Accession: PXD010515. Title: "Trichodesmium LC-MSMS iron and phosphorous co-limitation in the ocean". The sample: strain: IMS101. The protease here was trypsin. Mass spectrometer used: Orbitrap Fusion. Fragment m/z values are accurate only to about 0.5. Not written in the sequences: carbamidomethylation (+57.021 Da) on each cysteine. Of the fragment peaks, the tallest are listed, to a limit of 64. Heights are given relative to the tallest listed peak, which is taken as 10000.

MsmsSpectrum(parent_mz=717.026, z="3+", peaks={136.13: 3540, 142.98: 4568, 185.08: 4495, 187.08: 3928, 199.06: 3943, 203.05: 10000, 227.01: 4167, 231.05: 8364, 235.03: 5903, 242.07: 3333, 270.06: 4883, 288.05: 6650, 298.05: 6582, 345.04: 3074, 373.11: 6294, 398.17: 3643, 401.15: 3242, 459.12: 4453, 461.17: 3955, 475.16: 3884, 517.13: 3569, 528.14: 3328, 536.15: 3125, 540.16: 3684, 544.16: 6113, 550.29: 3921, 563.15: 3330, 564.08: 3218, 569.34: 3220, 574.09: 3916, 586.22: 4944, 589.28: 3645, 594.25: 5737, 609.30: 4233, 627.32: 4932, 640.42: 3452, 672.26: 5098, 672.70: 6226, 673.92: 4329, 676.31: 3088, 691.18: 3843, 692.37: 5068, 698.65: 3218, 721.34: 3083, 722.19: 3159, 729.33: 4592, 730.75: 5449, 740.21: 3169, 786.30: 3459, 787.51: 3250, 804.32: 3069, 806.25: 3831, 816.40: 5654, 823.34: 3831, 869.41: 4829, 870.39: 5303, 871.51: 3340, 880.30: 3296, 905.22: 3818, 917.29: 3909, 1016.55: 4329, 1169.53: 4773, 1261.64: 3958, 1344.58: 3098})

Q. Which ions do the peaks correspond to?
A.
* 544.16 = y(4)
* 691.18 = y(5) +F
* 804.32 = y(6) +I
* 672.70 = y(11)^2
* 729.33 = y(12)^2 +N
* 231.05 = b(2) +TE
* 288.05 = b(3) +G
* 401.15 = b(4) +I
* 692.37 = b(6) +QY
* 806.25 = b(7) +N
* 517.13 = b(9)^2 +PE
* 203.05 = a(2)
* 136.13 = immonium Y

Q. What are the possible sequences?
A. TEGIQYNPEALEIFLM[+15.9949]HK
Certainty: 0.99
Runners-up: none

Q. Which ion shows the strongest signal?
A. The signal at m/z 203.05 corresponds to a(2), namely the first 2 residues (TE), charge 1+, minus CO.

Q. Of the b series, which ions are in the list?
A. b2, b3, b4, b6, b7 and b9.